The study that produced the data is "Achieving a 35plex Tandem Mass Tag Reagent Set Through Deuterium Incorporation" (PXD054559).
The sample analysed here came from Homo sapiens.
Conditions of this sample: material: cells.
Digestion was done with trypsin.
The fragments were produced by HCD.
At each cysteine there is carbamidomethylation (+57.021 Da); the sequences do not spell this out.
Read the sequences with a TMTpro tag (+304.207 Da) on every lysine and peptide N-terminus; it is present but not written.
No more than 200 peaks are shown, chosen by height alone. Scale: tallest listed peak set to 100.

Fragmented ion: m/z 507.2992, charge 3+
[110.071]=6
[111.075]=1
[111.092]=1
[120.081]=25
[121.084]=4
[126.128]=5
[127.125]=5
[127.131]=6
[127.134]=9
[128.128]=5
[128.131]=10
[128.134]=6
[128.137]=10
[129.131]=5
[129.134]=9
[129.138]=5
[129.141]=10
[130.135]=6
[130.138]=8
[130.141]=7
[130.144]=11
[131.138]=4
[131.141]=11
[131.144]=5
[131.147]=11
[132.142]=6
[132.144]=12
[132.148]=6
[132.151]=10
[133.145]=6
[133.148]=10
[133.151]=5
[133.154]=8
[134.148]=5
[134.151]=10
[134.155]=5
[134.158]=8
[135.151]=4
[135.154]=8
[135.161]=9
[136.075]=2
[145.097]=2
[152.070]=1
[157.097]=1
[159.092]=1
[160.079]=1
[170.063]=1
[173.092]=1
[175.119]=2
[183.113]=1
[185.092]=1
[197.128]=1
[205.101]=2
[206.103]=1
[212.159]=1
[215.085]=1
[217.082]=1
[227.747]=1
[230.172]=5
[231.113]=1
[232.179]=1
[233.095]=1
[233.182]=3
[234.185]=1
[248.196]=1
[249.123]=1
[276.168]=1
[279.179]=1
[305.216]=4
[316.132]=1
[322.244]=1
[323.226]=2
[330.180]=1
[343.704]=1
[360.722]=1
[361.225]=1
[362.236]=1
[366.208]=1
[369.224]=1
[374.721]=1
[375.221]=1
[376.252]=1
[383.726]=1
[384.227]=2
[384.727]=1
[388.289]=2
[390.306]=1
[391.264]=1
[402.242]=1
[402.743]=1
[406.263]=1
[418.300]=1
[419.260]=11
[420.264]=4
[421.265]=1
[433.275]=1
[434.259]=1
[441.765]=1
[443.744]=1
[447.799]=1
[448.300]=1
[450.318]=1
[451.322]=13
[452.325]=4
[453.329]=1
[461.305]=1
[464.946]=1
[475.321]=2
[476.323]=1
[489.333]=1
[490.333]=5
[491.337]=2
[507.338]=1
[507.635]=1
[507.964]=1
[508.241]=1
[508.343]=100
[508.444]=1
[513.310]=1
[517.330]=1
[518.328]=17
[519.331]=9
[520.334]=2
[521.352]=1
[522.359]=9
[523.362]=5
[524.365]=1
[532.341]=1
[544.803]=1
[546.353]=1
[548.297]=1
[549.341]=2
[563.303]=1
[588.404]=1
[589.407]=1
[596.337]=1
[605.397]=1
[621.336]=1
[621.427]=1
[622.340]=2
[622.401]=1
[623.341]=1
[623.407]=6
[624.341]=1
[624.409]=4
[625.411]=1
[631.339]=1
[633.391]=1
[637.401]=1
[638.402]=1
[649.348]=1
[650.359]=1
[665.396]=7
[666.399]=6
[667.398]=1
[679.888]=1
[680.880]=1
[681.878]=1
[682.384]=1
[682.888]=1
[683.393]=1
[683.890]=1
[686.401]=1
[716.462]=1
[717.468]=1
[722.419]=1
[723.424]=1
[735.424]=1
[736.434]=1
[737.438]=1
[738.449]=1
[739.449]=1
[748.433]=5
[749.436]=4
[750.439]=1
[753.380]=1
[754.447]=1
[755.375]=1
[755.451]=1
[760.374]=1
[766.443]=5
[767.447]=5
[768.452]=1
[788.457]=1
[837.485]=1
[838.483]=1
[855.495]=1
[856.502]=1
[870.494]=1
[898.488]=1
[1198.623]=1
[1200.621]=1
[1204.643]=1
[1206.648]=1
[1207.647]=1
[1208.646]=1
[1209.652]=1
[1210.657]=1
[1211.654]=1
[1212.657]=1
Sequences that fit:
1. NVFTMTAK [99%]
Chemical formula: C56[13C]14H116N12[15N]4O18S
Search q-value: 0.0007
Protein match: Small ribosomal subunit protein uS5m (MRPS5, P82675)
Interpreted peaks: 120.081 [imm. F], 121.084 [imm. F iso1], 126.128 [reporter ion], 127.125 [reporter ion], 127.131 [reporter ion], 127.134 [reporter ion], 128.128 [reporter ion], 128.131 [reporter ion], 128.134 [reporter ion], 128.137 [reporter ion], 129.131 [reporter ion], 129.134 [reporter ion], 129.138 [reporter ion], 129.141 [reporter ion], 130.135 [reporter ion], 130.138 [reporter ion], 130.141 [reporter ion], 130.144 [reporter ion], 131.138 [reporter ion], 131.141 [reporter ion], 131.144 [reporter ion], 131.147 [reporter ion], 132.142 [reporter ion], 132.144 [reporter ion], 132.148 [reporter ion], 132.151 [reporter ion], 133.145 [reporter ion], 133.148 [reporter ion], 133.151 [reporter ion], 133.154 [reporter ion], 134.148 [reporter ion], 134.151 [reporter ion], 134.155 [reporter ion], 134.158 [reporter ion], 135.151 [reporter ion], 135.154 [reporter ion], 135.161 [reporter ion], 145.097 [TA-CO internal], 173.092 [TA internal], 205.101 [TM-CO internal], 206.103 [TM-CO internal iso1], 215.085 [TM-H2O internal], 231.113 [FT-H2O internal], 233.095 [TM internal], 249.123 [FT internal], 305.216 [intact tag], 391.264 [a1], 419.260 [b1], 420.264 [b1 iso1], 421.265 [b1 iso2], 451.322 [y1], 452.325 [y1 iso1], 453.329 [y1 iso2], 490.333 [a2], 491.337 [a2 iso1], 518.328 [b2], 519.331 [b2 iso1], 520.334 [b2 iso2], 522.359 [y2], 523.362 [y2 iso1], 524.365 [y2 iso2], 605.397 [y3-H2O], 623.407 [y3], 624.409 [y3 iso1], 625.411 [y3 iso2], 637.401 [a3], 638.402 [a3 iso1], 665.396 [b3], 666.399 [b3 iso1], 667.398 [b3 iso2], 736.434 [y4-H2O], 738.449 [a4], 739.449 [a4 iso1], 748.433 [b4-H2O], 749.436 [b4-H2O iso1], 750.439 [b4-H2O iso2], 754.447 [y4], 755.451 [y4 iso1], 766.443 [b4], 837.485 [y5-H2O], 855.495 [y5], 856.502 [y5 iso1]